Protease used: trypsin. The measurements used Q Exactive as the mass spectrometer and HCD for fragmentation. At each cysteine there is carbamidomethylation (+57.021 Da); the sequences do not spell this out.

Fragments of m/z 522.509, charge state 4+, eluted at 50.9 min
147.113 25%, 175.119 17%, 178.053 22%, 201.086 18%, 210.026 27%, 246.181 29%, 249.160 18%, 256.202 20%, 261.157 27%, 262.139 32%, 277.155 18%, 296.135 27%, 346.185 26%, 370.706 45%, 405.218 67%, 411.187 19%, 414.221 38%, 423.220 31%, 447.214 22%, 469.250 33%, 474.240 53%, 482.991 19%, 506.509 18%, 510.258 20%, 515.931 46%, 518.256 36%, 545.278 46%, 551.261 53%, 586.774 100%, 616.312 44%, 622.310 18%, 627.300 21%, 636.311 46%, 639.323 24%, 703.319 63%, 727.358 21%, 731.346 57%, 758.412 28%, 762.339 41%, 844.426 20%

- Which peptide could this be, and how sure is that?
  TGHITTHHTDAVLSM(+15.99)AHNK
Confidence in the match: 0.99

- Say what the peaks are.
  147.113 = y1 | 261.157 = y2 | 296.135 = b3 | 447.214 = y12(3+) | 469.250 = y4 | 482.991 = y17(4+) | 506.509 = precursor-CH4SO(4+) | 510.258 = b5 | 518.256 = precursor-NH3(4+) | 551.261 = b10(2+) | 586.774 = b11(2+) | 627.300 = b12-H2O(2+) | 636.311 = b12(2+) | 639.323 = y6-CH4SO | 703.319 = y6 | 727.358 = b14-H2O(2+)